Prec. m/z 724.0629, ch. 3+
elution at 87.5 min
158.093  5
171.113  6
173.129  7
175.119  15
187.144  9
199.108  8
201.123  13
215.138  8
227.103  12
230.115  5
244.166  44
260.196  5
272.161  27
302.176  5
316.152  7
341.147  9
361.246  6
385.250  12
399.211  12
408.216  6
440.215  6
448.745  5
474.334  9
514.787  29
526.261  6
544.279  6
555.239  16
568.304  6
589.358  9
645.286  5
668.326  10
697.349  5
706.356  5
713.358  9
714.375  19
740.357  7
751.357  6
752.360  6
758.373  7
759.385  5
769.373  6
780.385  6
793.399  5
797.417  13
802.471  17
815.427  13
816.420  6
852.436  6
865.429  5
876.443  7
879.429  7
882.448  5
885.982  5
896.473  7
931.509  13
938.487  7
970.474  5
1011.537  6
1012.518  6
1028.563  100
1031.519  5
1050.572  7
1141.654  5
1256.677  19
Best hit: [Carbamidomethyl]-TILSNQTVDIPENVDITLK, leaning
Peak labels: internal LS-CO = 173.129; internal IT-CO = 187.144; internal PE-CO = 199.108; internal LS = 201.123; internal IT = 215.138; internal PE = 227.103; internal QT = 230.115; a2 = 244.166; y2 = 260.196; b2 = 272.161; internal TVD = 316.152; internal PEN = 341.147; y3 = 361.246; b3 = 385.250; internal PENV = 440.215; y4 = 474.334; y9²⁺ = 514.787; internal PENVD = 555.239; b5-H2O = 568.304; y5 = 589.358; internal PENVDI = 668.326; b6-NH3 = 697.349; b6 = 714.375; b7-H2O = 797.417; y7 = 802.471; b7 = 815.427; b8-H2O = 896.473; y8 = 931.509; y9-NH3 = 1011.537; y9 = 1028.563; y10 = 1141.654; y11 = 1256.677

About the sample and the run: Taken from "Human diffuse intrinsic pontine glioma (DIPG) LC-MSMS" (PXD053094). Biological source: Homo sapiens. The protease used was trypsin. Instrument: Q Exactive HF, HCD.